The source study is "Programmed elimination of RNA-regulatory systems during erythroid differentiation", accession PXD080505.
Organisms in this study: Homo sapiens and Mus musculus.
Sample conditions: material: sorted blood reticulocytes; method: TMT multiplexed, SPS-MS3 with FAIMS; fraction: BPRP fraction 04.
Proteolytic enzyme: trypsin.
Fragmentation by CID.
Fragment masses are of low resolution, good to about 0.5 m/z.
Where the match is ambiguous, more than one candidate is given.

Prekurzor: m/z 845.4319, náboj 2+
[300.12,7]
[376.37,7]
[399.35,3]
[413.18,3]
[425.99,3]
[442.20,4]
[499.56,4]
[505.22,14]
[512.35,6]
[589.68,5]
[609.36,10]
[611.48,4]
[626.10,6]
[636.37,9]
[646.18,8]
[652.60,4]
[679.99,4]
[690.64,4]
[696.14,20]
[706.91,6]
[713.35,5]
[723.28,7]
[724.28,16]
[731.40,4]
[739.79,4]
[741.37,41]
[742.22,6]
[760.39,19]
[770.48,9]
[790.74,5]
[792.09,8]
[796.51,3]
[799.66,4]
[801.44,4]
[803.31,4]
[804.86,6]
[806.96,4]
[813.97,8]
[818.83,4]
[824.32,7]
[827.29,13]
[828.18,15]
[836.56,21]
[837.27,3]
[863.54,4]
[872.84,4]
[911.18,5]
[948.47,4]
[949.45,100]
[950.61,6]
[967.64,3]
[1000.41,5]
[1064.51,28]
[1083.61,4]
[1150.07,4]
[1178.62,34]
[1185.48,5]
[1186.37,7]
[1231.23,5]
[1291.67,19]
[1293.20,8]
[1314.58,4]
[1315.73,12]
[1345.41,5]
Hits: {"VAEVLNDPESMEK(tmt)": "99%"}
Mods: a TMT 6/10/11-plex tag on K13; Monoisotopic mass: 1688.8494 Da; Precursor error: -0.1 ppm; Share of listed intensity explained: 63%; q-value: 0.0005; Measured neutral mass: 1688.849 Da
Ion assignments: b3 (300.12), y1 (376.37), b4 (399.35), y2 (505.22), b5 (512.35), b6-NH3 (609.36), y3 (636.37), y9²⁺ (646.18), y10²⁺ (696.14), a7 (713.35), b7-NH3 (724.28), b7 (741.37), b7 isotope (742.22), y11²⁺ (760.39), precursor-H2O²⁺ (836.56), y6 (949.45), y6 isotope (950.61), y7 (1064.51), y8 (1178.62), b11 (1185.48), y9 (1291.67), b12 (1314.58)